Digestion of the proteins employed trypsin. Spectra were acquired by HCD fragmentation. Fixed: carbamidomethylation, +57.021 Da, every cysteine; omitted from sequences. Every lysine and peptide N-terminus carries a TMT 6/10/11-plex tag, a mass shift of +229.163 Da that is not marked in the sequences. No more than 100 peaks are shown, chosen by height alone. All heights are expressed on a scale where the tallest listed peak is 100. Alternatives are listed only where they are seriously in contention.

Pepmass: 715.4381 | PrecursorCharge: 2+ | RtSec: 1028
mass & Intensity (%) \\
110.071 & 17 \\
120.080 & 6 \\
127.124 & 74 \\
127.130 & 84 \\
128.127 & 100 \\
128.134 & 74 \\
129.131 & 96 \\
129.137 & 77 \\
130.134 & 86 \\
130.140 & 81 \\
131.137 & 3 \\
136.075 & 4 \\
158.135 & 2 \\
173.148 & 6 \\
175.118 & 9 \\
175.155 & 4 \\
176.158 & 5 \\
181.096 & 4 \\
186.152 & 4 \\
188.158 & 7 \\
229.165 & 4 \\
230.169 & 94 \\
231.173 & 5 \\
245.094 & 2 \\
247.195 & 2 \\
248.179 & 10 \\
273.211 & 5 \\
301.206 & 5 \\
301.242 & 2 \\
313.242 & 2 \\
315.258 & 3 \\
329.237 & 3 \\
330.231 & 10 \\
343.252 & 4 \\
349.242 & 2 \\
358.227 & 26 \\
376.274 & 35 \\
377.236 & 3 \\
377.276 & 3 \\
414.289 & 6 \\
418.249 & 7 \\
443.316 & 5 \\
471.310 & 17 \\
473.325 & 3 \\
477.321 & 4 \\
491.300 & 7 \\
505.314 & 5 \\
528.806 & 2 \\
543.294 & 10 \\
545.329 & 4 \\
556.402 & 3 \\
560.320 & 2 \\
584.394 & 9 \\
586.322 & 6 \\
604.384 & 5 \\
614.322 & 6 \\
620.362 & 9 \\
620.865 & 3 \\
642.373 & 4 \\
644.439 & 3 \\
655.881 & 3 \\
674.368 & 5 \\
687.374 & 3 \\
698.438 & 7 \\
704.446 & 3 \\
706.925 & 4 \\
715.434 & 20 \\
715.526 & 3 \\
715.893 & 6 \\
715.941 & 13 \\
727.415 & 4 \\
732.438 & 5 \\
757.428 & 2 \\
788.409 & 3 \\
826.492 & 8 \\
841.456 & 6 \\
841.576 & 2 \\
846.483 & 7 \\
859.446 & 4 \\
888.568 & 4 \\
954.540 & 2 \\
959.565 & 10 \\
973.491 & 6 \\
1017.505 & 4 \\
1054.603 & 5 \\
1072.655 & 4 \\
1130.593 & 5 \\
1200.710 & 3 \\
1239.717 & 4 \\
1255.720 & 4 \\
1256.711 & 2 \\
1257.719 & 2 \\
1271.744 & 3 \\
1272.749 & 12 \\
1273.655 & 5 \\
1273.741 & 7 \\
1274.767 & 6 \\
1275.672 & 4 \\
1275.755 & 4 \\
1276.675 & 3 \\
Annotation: 376.274 -> y1, 491.300 -> y2, 604.384 -> y3, 732.438 -> y4, 846.483 -> y5, 959.565 -> y6, 1072.655 -> y7, 358.227 -> b1, 471.310 -> b2, 584.394 -> b3, 698.438 -> b4, 826.492 -> b5, 1054.603 -> b7, 330.231 -> a1, 443.316 -> a2, 556.402 -> a3, 706.925 -> precursor-NH3 2+, 715.434 -> precursor 2+, 230.169 -> cleaved tag, 127.124 -> tag reporter, 127.130 -> tag reporter, 128.127 -> tag reporter, 128.134 -> tag reporter, 129.131 -> tag reporter, 129.137 -> tag reporter, 130.134 -> tag reporter, 130.140 -> tag reporter, 131.137 -> tag reporter, 231.173 -> cleaved tag M+1, 377.276 -> y1 M+1, 715.941 -> precursor 2+ M+1
Suggested sequence: QILNQIDK (almost certain, 99%)
Modified residues: only the fixed ones; Chemical formula: C58[13C]8H114N14[15N]2O18; Theoretical neutral mass: 1428.8706 Da; Error: -6.3 ppm; Explained intensity: 75%; Neutral mass: 1428.862 Da